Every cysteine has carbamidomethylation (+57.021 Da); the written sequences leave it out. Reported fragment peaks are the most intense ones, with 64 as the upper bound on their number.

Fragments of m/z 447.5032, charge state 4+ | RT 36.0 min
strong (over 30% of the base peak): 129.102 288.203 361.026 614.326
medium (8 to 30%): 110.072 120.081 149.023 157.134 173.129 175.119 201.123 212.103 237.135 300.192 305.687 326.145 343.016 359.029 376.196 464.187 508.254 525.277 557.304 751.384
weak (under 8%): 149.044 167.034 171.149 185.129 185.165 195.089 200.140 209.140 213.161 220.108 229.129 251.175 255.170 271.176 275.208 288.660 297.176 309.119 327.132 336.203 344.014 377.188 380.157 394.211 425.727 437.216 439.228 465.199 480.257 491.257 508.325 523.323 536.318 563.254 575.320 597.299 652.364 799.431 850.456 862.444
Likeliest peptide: AKPNNLSLVVHGPGDLR
Posterior probability: 99%
PTMs: none | Elemental formula: C78H131N25O23 | Calculated mass: 1785.9850 Da | Precursor error: -0.7 ppm | Explained intensity: 59% | Cleavages seen: 9 of 16 | Taxon: Homo sapiens | Neutral mass: 1785.984 Da
Fragment ions: 110.072 [immonium H]; 173.129 [int(LS-CO)]; 175.119 [y1]; 185.165 [int(LV-CO)]; 195.089 [int(HG)]; 200.140 [b2]; 201.123 [int(LS)]; 209.140 [int(VH-CO)]; 212.103 [int(PN)]; 213.161 [int(LV)]; 237.135 [int(VH)]; 271.176 [y2-NH3]; 288.203 [y2]; 300.192 [int(SLV)]; 326.145 [int(PNN)]; 327.132 [int(GPGD)]; 336.203 [int(VVH)]; 376.196 [y7++]; 394.211 [b4-NH3]; 425.727 [y8++]; 439.228 [int(PNNL)]; 508.254 [b5-NH3]; 525.277 [b5]; 557.304 [y5]; 575.320 [y11++]; 597.299 [y6-NH3]; 614.326 [y6]; 751.384 [y7]; 850.456 [y8]

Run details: Organism of origin: Homo sapiens. These are HCD spectra.